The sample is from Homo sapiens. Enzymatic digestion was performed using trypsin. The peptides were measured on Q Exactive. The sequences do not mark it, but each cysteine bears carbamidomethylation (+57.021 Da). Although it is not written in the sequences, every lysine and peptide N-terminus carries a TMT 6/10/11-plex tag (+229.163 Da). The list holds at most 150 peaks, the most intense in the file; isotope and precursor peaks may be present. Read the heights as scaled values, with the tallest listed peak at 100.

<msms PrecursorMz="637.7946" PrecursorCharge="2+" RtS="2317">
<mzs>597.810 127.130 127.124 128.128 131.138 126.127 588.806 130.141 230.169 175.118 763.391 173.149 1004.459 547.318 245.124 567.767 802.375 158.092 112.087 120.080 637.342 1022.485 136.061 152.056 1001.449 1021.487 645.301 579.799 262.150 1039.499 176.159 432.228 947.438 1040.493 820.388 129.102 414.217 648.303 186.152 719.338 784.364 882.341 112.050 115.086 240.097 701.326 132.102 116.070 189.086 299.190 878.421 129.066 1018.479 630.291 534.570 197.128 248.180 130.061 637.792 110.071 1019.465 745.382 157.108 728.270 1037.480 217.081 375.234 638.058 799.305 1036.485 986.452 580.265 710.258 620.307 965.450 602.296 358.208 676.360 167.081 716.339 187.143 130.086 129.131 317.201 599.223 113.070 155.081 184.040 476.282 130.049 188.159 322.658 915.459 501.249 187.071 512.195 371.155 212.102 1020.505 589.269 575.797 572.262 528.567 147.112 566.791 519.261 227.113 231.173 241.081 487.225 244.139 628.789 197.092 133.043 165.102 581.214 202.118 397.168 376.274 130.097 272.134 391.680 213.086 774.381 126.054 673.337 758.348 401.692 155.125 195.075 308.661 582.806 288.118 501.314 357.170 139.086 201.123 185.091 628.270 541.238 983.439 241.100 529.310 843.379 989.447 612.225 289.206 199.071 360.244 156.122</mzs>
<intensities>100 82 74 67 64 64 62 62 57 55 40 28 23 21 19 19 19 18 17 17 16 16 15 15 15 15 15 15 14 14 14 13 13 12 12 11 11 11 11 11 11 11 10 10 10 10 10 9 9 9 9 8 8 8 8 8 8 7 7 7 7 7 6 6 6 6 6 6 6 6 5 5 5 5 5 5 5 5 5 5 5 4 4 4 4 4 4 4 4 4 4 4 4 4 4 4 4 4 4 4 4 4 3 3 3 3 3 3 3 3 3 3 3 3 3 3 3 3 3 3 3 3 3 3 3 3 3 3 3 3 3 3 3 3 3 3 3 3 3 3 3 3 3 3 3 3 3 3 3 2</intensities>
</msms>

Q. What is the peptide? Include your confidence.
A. S(+79.97)DSEATISR
Certainty: high, 95%

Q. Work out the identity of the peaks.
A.
y1 +R	175.118
y2 +S	262.150
y3 +I	375.234
y4 +T	476.282
y5 +A	547.318
y6 +E	676.360
y7 +S	763.391
y8 +D	878.421
b1 +S(+79.97)	397.168
b2 +D	512.195
b3 +S	599.223
b4 +E	728.270
b5 +A	799.305
y1-H2O	157.108
y1-NH3	158.092
y2-H2O	244.139
y2-NH3	245.124
y3-NH3	358.208
y5-H2O	529.310
y7-H2O	745.382
b2-H3PO4	414.217
b3-H3PO4	501.249
b3-H2O	581.214
b4-H3PO4	630.291
b4-H2O	710.258
b5-H3PO4	701.326
b6-H3PO4	802.375
b6-H2O	882.341
b7-H3PO4	915.459
parent-H3PO4²⁺	588.806
parent-H2O²⁺	628.789
parent²⁺	637.792
int. SEA	288.118
immonium R-NH3	112.087
tag ion	230.169
reporter	126.127
reporter	127.124
reporter	127.130
reporter	128.128
reporter	129.131
reporter	130.141
reporter	131.138
tag ion iso1	231.173

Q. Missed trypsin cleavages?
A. None.

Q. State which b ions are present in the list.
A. b1, b2, b3, b4 and b5.

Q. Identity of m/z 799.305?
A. m/z 799.305 is assigned as b5, that is, the first 5 residues (SDSEA), charge 1+.